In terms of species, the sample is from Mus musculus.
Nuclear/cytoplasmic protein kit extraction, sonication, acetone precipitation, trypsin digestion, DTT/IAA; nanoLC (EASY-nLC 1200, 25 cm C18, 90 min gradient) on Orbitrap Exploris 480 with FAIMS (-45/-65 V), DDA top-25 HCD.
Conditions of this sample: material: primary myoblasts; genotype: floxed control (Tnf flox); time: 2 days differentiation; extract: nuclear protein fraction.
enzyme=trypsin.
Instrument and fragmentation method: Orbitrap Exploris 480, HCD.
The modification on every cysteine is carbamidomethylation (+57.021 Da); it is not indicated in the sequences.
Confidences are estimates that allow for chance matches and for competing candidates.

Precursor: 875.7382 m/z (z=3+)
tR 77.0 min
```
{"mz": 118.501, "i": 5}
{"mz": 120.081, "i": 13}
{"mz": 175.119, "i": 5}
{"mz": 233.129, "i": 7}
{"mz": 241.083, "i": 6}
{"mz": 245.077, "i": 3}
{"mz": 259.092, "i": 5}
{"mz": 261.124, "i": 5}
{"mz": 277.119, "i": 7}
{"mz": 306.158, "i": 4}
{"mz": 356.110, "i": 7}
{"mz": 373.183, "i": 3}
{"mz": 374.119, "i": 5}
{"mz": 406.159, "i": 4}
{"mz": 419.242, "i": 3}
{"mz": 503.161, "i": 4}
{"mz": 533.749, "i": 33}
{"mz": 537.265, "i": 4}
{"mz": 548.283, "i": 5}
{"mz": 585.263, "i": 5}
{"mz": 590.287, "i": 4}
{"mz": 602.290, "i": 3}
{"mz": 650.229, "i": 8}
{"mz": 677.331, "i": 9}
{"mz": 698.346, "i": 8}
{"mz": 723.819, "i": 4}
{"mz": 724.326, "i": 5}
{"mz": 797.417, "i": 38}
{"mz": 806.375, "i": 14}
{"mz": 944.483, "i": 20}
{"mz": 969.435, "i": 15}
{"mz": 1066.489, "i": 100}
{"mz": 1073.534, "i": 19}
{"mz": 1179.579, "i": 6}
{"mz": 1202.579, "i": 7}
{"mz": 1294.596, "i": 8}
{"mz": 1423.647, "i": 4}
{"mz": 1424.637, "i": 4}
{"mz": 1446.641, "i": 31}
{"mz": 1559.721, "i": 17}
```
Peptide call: SERPDLVFEEEDLPYEEEIMR
Estimated probability: 99%
Modified residues: none | Monoisotopic mass: 2624.1952 Da | Mass error: -0.9 ppm | Bond coverage: 17 of 20 | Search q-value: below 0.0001 | From protein: Pre-mRNA-splicing factor SYF1 (Xab2, Q9DCD2) | Position in protein: 10-30 | Precursor neutral mass: 2624.193 Da | Residues the ladder does not order: S1-R3, P4-D5
Identified fragments: y1+ (175.119) | y2+ (306.158) | y3+ (419.242) | y4+ (548.283) | y5+ (677.331) | y6+ (806.375) | y7+ (969.435) | y8+ (1066.489) | y8++ (533.749) | y9+ (1179.579) | y9++ (590.287) | y10+ (1294.596) | y11+ (1423.647) | b3+ (373.183) | b5+ (585.263) | b6+ (698.346) | b7+ (797.417) | b8+ (944.483) | b9+ (1073.534) | b9++ (537.265) | b10+ (1202.579) | b12+ (1446.641) | b12++ (723.819) | b13+ (1559.721) | internal-PY-CO (233.129) | internal-EE-H2O (241.083) | internal-ED (245.077) | internal-EE (259.092) | internal-PY (261.124) | internal-FE (277.119) | internal-EED-H2O (356.110) | internal-EED (374.119) | internal-FEE (406.159) | internal-EEED (503.161) | immonium F (120.081) | b12++ isotope (724.326)